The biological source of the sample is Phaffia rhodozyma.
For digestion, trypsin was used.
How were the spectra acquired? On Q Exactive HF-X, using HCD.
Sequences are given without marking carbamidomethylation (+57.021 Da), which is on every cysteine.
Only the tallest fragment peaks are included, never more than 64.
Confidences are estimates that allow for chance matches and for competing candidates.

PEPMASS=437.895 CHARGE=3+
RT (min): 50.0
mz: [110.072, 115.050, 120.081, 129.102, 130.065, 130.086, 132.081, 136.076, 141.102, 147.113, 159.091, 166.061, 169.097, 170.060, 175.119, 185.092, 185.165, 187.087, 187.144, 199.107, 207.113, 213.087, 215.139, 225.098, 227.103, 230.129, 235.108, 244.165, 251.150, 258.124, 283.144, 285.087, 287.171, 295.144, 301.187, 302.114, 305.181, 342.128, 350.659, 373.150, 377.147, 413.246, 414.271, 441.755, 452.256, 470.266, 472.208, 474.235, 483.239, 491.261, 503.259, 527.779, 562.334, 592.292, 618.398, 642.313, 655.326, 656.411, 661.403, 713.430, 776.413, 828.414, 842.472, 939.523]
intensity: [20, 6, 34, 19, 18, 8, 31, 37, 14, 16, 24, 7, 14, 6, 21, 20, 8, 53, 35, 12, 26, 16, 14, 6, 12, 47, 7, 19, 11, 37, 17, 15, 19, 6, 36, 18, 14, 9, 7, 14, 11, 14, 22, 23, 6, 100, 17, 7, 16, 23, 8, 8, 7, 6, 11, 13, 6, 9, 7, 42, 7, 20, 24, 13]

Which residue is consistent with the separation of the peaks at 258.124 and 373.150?
They sit 115.026 apart, and that matches aspartate (D) (residue mass 115.027).

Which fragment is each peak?
- y(1), 147.11
- y(2), 244.17
- y(3), 301.19
- y(4), 414.27
- y(5), 656.41
- y(6), 713.43
- y(7), 842.47
- y(8), 939.52
- y(8)(2+), 470.27
- y(9)(2+), 527.78
- b(2), 258.12
- b(3), 373.15
- y(1)-H2O, 129.10
- y(1)-NH3, 130.09
- a(2), 230.13
- int. DPE, 342.13
- imm(W), 159.09

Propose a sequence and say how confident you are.
AWDPEGK[GG]LGPK (confidence 0.99)

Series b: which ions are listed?
b2 and b3.

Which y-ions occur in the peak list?
y1, y2, y3, y4, y5, y6, y7, y8 and y9.

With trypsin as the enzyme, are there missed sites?
Count: 0.